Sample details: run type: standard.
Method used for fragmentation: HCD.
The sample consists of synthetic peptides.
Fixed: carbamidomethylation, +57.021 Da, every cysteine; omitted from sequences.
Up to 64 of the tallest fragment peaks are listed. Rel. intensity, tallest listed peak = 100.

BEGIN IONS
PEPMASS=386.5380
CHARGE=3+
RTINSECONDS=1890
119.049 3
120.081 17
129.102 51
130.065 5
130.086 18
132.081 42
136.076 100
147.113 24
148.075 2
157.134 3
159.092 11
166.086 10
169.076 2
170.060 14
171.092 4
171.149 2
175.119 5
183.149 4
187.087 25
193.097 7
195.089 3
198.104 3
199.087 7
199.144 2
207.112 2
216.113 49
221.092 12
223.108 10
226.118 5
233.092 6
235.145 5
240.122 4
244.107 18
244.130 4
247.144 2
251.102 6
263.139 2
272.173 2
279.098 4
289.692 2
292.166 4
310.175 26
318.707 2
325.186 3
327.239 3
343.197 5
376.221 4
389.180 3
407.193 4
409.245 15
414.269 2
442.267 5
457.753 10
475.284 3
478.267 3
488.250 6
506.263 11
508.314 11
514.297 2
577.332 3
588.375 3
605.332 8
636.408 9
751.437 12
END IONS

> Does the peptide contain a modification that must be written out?
No.

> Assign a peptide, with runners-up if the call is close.
GWYDKVVYK
Reliability: 0.99

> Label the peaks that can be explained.
y1-H2O+ = 129.102, y1-NH3+ = 130.086, Y immonium = 136.076, y1+ = 147.113, W immonium = 159.092, internal-VV-CO = 171.149, internal-VV = 199.144, a2+ = 216.113, internal-VY-CO = 235.145, b2+ = 244.107, internal-DK = 244.130, internal-YD-CO = 251.102, internal-VY = 263.139, internal-YD = 279.098, y2-H2O+ = 292.166, y2+ = 310.175, y5++ = 318.707, internal-KVV = 327.239, internal-DKV = 343.197, y6++ = 376.221, internal-YDK = 407.193, y3+ = 409.245, internal-DKVV = 442.267, y7++ = 457.753, internal-YDKV = 506.263, y4+ = 508.314, y5+ = 636.408, y6+ = 751.437

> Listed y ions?
y1, y2, y3, y4, y5, y6 and y7.

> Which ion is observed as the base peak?
mz=136.076; ion=Y immonium; description=the immonium ion of tyrosine